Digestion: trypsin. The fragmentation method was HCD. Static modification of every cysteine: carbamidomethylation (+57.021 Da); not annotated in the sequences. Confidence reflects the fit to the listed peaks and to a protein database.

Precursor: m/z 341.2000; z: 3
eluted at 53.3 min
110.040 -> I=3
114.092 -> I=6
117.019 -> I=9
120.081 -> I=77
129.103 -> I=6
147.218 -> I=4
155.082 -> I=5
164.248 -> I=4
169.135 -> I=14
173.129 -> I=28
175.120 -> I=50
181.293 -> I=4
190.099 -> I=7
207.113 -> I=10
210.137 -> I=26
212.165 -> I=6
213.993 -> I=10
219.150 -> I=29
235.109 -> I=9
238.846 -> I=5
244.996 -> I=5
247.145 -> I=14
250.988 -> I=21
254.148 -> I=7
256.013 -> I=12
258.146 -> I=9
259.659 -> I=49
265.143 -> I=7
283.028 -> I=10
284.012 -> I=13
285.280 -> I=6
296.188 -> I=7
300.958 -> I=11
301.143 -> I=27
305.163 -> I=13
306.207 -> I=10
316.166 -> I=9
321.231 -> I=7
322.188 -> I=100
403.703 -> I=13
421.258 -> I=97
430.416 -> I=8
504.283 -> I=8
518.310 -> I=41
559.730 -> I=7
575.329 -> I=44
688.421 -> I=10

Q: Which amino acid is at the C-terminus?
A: Arginine (R)

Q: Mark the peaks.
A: 120.08 = imm F; 155.08 = int GP; 175.12 = y1; 207.11 = int FS-CO; 219.15 = a2; 235.11 = int FS; 247.15 = b2; 254.15 = int GPV; 258.15 = int SIG; 259.66 = y4++; 305.16 = y2-NH3; 316.17 = b3-H2O; 322.19 = y2; 421.26 = y3; 504.28 = b5; 518.31 = y4; 575.33 = y5; 688.42 = y6

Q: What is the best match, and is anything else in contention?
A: VFSIGPVFR
Certainty: 99%

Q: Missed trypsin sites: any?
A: There are none.